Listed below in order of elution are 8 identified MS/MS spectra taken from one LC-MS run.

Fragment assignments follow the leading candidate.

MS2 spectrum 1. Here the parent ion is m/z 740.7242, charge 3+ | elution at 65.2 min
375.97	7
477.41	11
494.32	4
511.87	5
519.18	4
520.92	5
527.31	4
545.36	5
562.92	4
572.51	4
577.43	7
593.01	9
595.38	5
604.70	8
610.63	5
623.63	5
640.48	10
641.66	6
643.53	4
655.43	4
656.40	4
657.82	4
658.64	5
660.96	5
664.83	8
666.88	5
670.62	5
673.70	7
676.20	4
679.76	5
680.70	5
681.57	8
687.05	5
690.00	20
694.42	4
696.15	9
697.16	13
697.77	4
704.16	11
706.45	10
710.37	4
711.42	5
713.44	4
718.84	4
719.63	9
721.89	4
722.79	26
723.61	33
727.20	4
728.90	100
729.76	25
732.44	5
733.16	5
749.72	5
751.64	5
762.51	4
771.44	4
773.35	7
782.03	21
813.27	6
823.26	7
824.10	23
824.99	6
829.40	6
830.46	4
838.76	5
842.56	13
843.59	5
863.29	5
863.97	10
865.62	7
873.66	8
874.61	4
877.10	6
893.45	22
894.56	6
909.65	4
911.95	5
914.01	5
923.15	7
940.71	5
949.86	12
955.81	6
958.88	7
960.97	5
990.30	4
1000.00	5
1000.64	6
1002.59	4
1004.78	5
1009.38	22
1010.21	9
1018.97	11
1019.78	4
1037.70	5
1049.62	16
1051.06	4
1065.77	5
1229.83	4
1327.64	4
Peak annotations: 477.41 = y(5), 893.45 = y(9), 1049.62 = y(11) +GV, 690.00 = y(14)^2+ +DTI, 782.03 = y(16)^2+ +AI, 1018.97 = y(21)^2+, 545.36 = b(6), 842.56 = b(9) +IAI, 664.83 = b(14)^2+, 1009.38 = b(21)^2+, 640.48 = b(7)-H2O, 949.86 = b(20)-H2O^2+, 641.66 = b(7)-H2O isotope, 843.59 = b(9) isotope, 894.56 = y(9) isotope
Sequence: ALTTSAIAIDTIGVDETATATGK
Probability: 0.90
Close rivals: -

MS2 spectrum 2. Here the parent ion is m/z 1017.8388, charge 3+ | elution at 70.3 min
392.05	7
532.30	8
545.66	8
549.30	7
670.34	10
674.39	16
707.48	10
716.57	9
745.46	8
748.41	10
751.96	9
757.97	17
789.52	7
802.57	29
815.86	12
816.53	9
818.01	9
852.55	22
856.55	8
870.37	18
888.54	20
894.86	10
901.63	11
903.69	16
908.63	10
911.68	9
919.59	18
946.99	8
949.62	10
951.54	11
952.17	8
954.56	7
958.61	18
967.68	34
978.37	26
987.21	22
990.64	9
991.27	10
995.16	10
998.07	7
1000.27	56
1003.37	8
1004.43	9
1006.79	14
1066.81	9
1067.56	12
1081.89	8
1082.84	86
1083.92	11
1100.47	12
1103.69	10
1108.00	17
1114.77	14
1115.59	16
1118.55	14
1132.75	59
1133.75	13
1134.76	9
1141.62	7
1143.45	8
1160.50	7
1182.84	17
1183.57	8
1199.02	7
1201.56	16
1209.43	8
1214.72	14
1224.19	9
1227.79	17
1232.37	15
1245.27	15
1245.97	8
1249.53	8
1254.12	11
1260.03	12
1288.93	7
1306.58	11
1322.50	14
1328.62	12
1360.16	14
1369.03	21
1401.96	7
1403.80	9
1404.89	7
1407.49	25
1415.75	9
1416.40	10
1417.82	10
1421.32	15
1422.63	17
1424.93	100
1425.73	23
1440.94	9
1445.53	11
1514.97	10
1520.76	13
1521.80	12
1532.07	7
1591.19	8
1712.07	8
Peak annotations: 545.66 = y(5), 745.46 = y(7) +SL, 802.57 = y(8) +G, 903.69 = y(9) +T, 1132.75 = y(11) +QT, 1417.82 = y(14) +GDI, 1532.07 = y(15) +N, 967.68 = y(19)^2+, 1082.84 = y(21)^2+ +TE, 1182.84 = y(23)^2+ +SI, 888.54 = b(9), 1118.55 = b(11) +TE, 1322.50 = b(13) +GM[Oxidation], 1520.76 = b(15) +VV, 818.01 = b(16)^2+ +N, 1254.12 = b(25)^2+, 1424.93 = b(28)^2+ +DLI, 1114.77 = y(11)-H2O, 1115.59 = y(11)-NH3, 1227.79 = y(12)-H2O, 1712.07 = y(17)-H2O, 856.55 = y(17)-H2O^2+, 1209.43 = y(24)-H2O^2+, 670.34 = b(7)-H2O, 1403.80 = b(14)-H2O, 751.96 = b(15)-H2O^2+, 1245.27 = b(25)-H2O^2+, 1133.75 = y(11) isotope, 1404.89 = b(14)-H2O isotope, 1521.80 = b(15) isotope
Sequence: VATDETASITEGM[Oxidation]VVNGDIQTTGSLDLIGK
Probability: 0.99
Close rivals: -

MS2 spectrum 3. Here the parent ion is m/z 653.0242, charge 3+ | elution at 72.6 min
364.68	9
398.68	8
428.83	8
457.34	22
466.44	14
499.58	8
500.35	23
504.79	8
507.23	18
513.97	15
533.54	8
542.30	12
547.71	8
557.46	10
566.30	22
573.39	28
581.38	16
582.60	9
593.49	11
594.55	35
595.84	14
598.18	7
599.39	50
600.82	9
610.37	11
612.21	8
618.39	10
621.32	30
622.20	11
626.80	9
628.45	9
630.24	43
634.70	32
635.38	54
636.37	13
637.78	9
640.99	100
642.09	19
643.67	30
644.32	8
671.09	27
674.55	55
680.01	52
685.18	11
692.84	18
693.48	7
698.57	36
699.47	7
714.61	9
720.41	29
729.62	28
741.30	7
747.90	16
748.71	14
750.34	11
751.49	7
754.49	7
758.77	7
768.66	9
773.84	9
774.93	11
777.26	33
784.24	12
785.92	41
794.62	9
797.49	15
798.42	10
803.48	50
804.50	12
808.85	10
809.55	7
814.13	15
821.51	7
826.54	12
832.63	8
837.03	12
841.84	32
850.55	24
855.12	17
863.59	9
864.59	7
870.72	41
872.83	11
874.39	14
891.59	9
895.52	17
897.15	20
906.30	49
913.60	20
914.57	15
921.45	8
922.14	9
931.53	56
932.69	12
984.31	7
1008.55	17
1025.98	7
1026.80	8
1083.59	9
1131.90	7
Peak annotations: 573.39 = y(5), 674.55 = y(6) +T, 803.48 = y(7) +E, 931.53 = y(9) +GA, 466.44 = y(9)^2+, 566.30 = y(11)^2+ +SI, 630.24 = y(12)^2+ +Q, 680.01 = y(13)^2+ +V, 729.62 = y(14)^2+ +V, 785.92 = y(15)^2+ +I, 850.55 = y(16)^2+ +E, 500.35 = b(5), 599.39 = b(6) +V, 698.57 = b(7) +V, 826.54 = b(8) +Q, 913.60 = b(9) +S, 1083.59 = b(11) +IG, 814.13 = b(16)^2+, 870.72 = b(17)^2+ +I, 906.30 = b(18)^2+ +A, 581.38 = b(6)-H2O, 809.55 = b(8)-NH3, 895.52 = b(9)-H2O, 533.54 = b(11)-H2O^2+, 457.34 = b(9)^2+ or y(9)-H2O^2+, 513.97 = b(10)^2+ or y(10)-H2O^2+, 699.47 = b(7) isotope, 804.50 = y(7) isotope, 914.57 = b(9) isotope, 932.69 = y(9) isotope
Sequence: GTVEIVVQSIGAETNQIAK
Probability: 0.99
Close rivals: -

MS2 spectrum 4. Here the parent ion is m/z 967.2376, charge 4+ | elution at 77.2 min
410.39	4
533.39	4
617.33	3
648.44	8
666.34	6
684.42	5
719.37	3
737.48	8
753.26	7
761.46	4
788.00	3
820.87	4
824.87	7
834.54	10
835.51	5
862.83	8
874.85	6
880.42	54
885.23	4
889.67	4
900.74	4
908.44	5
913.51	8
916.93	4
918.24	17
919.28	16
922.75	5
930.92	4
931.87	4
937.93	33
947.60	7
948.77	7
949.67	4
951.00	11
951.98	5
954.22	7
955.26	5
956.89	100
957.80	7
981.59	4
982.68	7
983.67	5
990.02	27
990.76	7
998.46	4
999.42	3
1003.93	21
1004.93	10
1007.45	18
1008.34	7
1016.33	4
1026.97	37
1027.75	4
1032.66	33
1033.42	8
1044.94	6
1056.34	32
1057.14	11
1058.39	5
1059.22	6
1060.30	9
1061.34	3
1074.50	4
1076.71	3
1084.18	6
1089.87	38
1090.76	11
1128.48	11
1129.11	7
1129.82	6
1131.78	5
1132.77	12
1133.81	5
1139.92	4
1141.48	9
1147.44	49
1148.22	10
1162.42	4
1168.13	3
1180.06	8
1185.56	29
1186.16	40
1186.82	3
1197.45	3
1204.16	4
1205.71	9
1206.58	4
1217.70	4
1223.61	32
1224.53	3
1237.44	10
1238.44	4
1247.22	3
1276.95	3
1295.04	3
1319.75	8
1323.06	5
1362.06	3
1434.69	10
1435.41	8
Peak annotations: 533.39 = y(4), 648.44 = y(5) +D, 834.54 = y(7) +SV, 947.60 = y(8) +I, 1205.71 = y(10) +EE, 1003.93 = y(18)^2+, 1060.30 = y(19)^2+ +L, 1128.48 = y(20)^2+ +H, 862.83 = y(23)^3+ +ISE, 937.93 = y(25)^3+ +PQ, 1434.69 = y(26)^2+ +G, 956.89 = y(26)^3+, 1032.66 = y(28)^3+ +QV, 1089.87 = y(30)^3+ +TA, 1185.56 = y(33)^3+ +DGD, 1007.45 = b(20)-H2O^2+ or b(20)-NH3^2+, 1056.34 = b(11) or y(29)^3+, 835.51 = y(7) isotope, 1206.58 = y(10) isotope
Sequence: QAIDGDTAQVGPQISEHLGIPVISYAEEISVDEKEK
Probability: 0.99
Close rivals: -

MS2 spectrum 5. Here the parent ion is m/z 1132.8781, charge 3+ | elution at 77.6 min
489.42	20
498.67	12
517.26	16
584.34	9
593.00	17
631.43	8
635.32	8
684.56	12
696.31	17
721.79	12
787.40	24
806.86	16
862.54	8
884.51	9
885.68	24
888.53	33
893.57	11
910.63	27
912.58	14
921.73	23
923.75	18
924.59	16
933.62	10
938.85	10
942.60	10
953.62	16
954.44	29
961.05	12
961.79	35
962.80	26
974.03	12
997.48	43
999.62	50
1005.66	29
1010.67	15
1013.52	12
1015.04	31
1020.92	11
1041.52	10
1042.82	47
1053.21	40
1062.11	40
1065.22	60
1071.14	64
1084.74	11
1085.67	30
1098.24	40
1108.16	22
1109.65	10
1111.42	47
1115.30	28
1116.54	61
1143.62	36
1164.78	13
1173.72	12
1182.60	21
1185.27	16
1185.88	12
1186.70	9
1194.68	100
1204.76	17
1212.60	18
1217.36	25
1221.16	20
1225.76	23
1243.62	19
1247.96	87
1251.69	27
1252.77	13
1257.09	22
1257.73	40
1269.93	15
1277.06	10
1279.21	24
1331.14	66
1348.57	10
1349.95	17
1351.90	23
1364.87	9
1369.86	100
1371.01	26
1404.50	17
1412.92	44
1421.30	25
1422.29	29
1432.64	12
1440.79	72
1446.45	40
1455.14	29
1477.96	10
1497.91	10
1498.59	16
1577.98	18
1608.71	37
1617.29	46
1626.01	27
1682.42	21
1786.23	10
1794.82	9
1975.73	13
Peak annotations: 489.42 = y(4), 953.62 = y(8), 1010.67 = y(9) +G, 1111.42 = y(10) +T, 1182.60 = y(11) +A, 635.32 = y(12)^2+ +S, 1071.14 = y(21)^2+, 1221.16 = y(24)^2+ +NDA, 1421.30 = y(28)^2+, 1477.96 = y(29)^2+ +I, 885.68 = b(8), 1369.86 = b(13), 1440.79 = b(14) +A, 1497.91 = b(15) +G, 1108.16 = b(22)^2+, 1143.62 = b(23)^2+ +A, 1404.50 = b(28)^2+, 1455.14 = b(29)^2+ +T, 1626.01 = b(32)^2+ +NDI, 1251.69 = y(12)-H2O, 806.86 = b(16)^2+ or y(15)^2+, 884.51 = b(18)-H2O^2+ or y(17)-H2O^2+, 893.57 = y(17)^2+ or b(18)^2+, 1252.77 = y(12)-H2O isotope, 1371.01 = b(13) isotope
Sequence: GWQAIESLANDAIAGNSSTQLSATGSEFTNDIK
Probability: 0.99
Close rivals: -

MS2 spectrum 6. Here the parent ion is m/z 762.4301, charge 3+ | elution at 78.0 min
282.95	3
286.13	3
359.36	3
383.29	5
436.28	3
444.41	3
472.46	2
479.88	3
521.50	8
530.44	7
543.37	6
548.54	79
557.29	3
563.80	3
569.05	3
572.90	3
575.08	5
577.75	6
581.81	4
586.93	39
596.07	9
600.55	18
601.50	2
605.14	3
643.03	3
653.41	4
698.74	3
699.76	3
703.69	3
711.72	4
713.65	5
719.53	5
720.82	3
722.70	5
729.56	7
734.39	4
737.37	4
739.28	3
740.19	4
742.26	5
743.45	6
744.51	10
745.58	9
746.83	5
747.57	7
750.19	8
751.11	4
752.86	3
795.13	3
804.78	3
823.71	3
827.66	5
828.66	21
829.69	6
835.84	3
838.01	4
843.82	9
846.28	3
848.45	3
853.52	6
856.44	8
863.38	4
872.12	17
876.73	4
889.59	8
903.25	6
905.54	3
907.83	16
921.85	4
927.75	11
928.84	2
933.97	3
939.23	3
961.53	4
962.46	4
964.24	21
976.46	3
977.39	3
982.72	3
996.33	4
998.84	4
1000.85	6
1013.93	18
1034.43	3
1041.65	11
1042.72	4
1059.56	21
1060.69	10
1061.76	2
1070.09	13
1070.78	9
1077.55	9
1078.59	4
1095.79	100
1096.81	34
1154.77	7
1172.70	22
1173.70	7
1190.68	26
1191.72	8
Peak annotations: 359.36 = y(3) +VIK, 472.46 = y(4) +I, 600.55 = y(6) +GA, 713.65 = y(7) +L, 828.66 = y(8) +D, 927.75 = y(9) +V, 998.84 = y(10) +A, 1095.79 = y(11) +P, 548.54 = y(11)^2+, 827.66 = y(17)^2+, 444.41 = b(5), 889.59 = b(10), 1077.55 = b(12) +ST, 1190.68 = b(13) +I, 843.82 = b(18)^2+, 872.12 = b(19)^2+ +G, 907.83 = b(20)^2+ +A, 964.24 = b(21)^2+ +I, 1013.93 = b(22)^2+ +V, 1070.09 = b(23)^2+ +I, 1059.56 = b(12)-H2O, 1172.70 = b(13)-H2O, 586.93 = b(13)-H2O^2+, 596.07 = b(13)^2+ or y(12)-H2O^2+, 601.50 = y(6) isotope, 829.69 = y(8) isotope, 928.84 = y(9) isotope, 1060.69 = b(12)-H2O isotope, 1078.59 = b(12) isotope, 1096.81 = y(11) isotope, 1173.70 = b(13)-H2O isotope, 1191.72 = b(13) isotope
Sequence: TAIGTMGGSLSTIPAVDLGAIVIK
Probability: 0.99
Close rivals: -

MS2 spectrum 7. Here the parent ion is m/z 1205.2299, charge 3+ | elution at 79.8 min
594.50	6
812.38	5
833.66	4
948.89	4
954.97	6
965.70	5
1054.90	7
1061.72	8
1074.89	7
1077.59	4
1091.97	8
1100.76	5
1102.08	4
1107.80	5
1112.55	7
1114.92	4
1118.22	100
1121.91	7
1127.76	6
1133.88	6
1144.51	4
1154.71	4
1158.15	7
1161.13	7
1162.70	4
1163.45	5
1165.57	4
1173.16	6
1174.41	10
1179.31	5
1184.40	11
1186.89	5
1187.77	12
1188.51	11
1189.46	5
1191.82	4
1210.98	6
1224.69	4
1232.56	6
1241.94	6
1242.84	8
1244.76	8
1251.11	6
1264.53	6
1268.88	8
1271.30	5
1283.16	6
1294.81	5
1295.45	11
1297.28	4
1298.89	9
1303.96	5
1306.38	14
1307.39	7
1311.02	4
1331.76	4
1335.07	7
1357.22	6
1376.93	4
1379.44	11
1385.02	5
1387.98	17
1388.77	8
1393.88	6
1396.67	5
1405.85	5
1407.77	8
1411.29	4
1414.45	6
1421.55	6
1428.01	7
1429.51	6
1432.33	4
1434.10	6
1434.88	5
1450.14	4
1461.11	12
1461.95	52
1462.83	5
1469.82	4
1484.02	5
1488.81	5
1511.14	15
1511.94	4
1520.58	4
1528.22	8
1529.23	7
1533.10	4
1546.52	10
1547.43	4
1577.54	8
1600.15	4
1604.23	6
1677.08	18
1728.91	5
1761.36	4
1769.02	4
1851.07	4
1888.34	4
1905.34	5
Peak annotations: 1077.59 = y(9), 1184.40 = y(20)^2+, 1306.38 = y(22)^2+ +EN, 1387.98 = y(23)^2+ +Y, 1461.11 = y(24)^2+ +F, 1511.14 = y(25)^2+ +V, 1546.52 = y(26)^2+ +A, 1118.22 = y(28)^3+ +PY, 1188.51 = y(10)-H2O, 1379.44 = y(23)-NH3^2+, 1189.46 = y(10)-H2O isotope
Sequence: VYPYAVFYENEMAELFDVNIEMIDVDYHGK
Probability: 0.90
Close rivals: -

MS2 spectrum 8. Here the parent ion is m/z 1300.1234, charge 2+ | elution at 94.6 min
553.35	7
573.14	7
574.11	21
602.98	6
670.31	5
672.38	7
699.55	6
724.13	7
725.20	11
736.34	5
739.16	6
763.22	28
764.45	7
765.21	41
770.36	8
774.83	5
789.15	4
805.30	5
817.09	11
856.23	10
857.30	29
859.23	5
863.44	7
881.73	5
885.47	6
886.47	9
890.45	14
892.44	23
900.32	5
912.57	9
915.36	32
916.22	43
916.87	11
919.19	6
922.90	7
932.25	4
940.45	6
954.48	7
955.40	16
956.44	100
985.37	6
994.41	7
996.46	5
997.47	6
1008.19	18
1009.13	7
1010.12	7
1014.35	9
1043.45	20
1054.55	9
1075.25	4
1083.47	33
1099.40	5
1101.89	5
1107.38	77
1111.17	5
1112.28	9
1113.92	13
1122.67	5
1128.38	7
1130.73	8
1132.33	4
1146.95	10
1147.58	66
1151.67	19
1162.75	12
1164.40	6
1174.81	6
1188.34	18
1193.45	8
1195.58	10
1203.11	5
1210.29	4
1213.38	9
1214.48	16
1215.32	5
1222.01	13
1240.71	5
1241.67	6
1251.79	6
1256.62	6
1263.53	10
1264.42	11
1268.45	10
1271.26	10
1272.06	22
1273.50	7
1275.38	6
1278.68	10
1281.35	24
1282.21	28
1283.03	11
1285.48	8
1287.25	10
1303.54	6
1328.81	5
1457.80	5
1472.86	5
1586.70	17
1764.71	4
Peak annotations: 770.36 = y(6), 885.47 = y(7) +D, 1214.48 = y(10) +SEL, 1328.81 = y(11) +N, 1457.80 = y(12) +E, 1586.70 = y(13) +E, 915.36 = y(15)^2+ +EI, 1188.34 = y(20)^2+, 672.38 = b(6), 900.32 = b(8) +VE, 1472.86 = b(13), 996.46 = b(9)-NH3, 985.37 = a(9), 1215.32 = y(10) isotope
Sequence: [Gln->pyro-Glu]-QLYNLGVEIEENSELDLFESFK
Probability: 0.99
Close rivals: -

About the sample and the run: Seven gut bacterial species were grown in YCFA medium with wheat straw fiber or fructose as single cultures, pairwise cultures and four-member consortia to test how community partners reshape each species' proteome. Cell pellets and culture supernatants were profiled by GeLC-MS/MS or fractionated shotgun proteomics. Cleaved with trypsin. Which fragmentation method? CID. Fragment masses are of low resolution, good to about 0.5 m/z.